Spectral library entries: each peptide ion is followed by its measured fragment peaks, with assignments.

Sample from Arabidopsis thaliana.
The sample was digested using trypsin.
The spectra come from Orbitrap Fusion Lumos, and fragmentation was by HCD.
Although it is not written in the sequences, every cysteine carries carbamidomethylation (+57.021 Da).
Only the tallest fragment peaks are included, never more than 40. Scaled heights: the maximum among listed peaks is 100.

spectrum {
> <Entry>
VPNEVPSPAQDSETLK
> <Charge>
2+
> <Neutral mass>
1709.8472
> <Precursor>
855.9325
| ProductMz | Int. | annotation |
| ---: | ---: | ---: |
| 147.113 | 5 | y1 |
| 169.134 | 7 | a2 |
| 178.357 | 4 |  |
| 197.129 | 7 | b2 |
| 212.103 | 19 | PN internal |
| 244.093 | 7 | NE internal |
| 297.156 | 4 | PAQ internal |
| 311.172 | 9 | b3 |
| 313.152 | 4 |  |
| 341.146 | 44 | PNE internal |
| 343.162 | 7 | NEV internal |
| 395.194 | 5 |  |
| 412.220 | 15 | a4 |
| 423.190 | 7 | b4-NH3 |
| 440.215 | 67 | b4 |
| 511.289 | 21 | a5 |
| 539.284 | 17 | b5 |
| 577.322 | 10 | y5 |
| 596.271 | 5 | PSPAQD internal |
| 692.350 | 6 | y6 |
| 711.299 | 3 |  |
| 741.416 | 3 |  |
| 806.395 | 5 | y15++ |
| 812.351 | 4 |  |
| 820.404 | 4 |  |
| 895.383 | 4 |  |
| 913.395 | 4 |  |
| 965.487 | 3 |  |
| 988.498 | 27 | y9 |
| 1008.467 | 3 |  |
| 1026.475 | 4 |  |
| 1075.532 | 7 | y10 |
| 1118.557 | 3 |  |
| 1119.561 | 5 |  |
| 1154.566 | 10 | y11-H2O |
| 1172.583 | 100 | y11 |
| 1247.599 | 3 |  |
| 1271.648 | 8 | y12 |
| 1433.704 | 4 |  |
| 1514.732 | 4 | y14 |
}
Conf.: very strong, 99%

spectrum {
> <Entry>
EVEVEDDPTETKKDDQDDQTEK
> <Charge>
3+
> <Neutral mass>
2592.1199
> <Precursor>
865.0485
| ProductMz | Int. | annotation |
| ---: | ---: | ---: |
| 178.358 | 9 |  |
| 183.112 | 52 |  |
| 199.070 | 7 |  |
| 201.122 | 100 | a2 |
| 211.107 | 37 | b2-H2O |
| 229.117 | 45 | b2 |
| 230.116 | 6 |  |
| 258.144 | 8 | y2-H2O |
| 276.155 | 10 | y2 |
| 312.154 | 7 |  |
| 340.149 | 30 | b3-H2O |
| 358.159 | 21 | b3 |
| 377.202 | 12 | y3 |
| 488.233 | 8 | y4-NH3 |
| 505.260 | 15 | y4 |
| 620.286 | 14 | y5 |
| 726.332 | 8 |  |
| 735.317 | 6 | y6 |
| 801.394 | 10 |  |
| 845.358 | 6 | y7-H2O |
| 846.355 | 9 |  |
| 863.371 | 11 | y7 |
| 880.398 | 9 | y15-H2O++ |
| 880.899 | 12 | y15-NH3++ |
| 889.406 | 49 | y15++ |
| 946.921 | 8 | y16++ |
| 978.397 | 10 | y8 |
| 1004.432 | 11 | y17++ |
| 1059.952 | 8 | y18-H2O++ |
| 1068.954 | 16 | y18++ |
| 1093.427 | 14 | y9 |
| 1118.492 | 8 | y19++ |
| 1118.984 | 14 | y19++ isotope |
| 1174.002 | 6 | y20-H2O++ |
| 1183.007 | 6 | y20++ |
| 1221.517 | 17 | y10 |
| 1273.546 | 6 |  |
| 1274.543 | 7 |  |
| 1349.606 | 6 | y11 |
| 1450.654 | 11 | y12 |
}
Conf.: very strong, 99%